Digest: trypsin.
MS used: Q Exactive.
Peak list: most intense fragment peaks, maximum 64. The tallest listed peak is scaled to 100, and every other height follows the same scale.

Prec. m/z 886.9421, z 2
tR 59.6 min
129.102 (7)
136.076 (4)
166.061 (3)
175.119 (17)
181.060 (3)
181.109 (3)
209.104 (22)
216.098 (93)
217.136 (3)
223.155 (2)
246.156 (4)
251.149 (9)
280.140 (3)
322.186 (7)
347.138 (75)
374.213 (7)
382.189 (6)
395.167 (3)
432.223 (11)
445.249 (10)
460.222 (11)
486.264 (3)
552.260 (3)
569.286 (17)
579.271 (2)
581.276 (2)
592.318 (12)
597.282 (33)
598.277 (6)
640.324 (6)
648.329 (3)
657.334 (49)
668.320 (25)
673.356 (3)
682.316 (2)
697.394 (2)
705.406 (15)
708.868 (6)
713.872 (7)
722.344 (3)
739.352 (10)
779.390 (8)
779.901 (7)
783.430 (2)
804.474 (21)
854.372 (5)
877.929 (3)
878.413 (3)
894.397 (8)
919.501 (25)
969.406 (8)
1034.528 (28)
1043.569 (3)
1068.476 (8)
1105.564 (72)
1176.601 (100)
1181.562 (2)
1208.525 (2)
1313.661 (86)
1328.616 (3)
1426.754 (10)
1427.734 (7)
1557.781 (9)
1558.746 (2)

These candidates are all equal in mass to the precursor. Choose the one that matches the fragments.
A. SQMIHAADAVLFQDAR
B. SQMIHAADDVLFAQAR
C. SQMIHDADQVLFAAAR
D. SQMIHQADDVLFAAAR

SQMIHAADDVLFAQAR, labeled B. Matched b and y ions per candidate: 20 for A, 28 for B, 13 for C and 13 for D.

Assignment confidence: firm
Interpreted peaks:
ion	m/z
y1	175.119
y2	246.156
y3	374.213
y4	445.249
y5	592.318
y6	705.406
y7	804.474
y8	919.501
y9	1034.528
y10	1105.564
y11	1176.601
y12	1313.661
y12^2	657.334
y13	1426.754
y13^2	713.872
y14	1557.781
y14^2	779.390
b2	216.098
b3	347.138
b4	460.222
b5	597.282
b6	668.320
b7	739.352
b8	854.372
b9	969.406
b10	1068.476
b11	1181.562
b12	1328.616
y12-H2O^2	648.329
b5-H2O	579.271
a5	569.286
a6	640.324
precursor-H2O^2	877.929
int. HA-CO	181.109
int. HA	209.104
int. IH-CO	223.155
int. IH	251.149
int. HAA	280.140
int. IHA	322.186
int. MIH	382.189
int. HAAD	395.167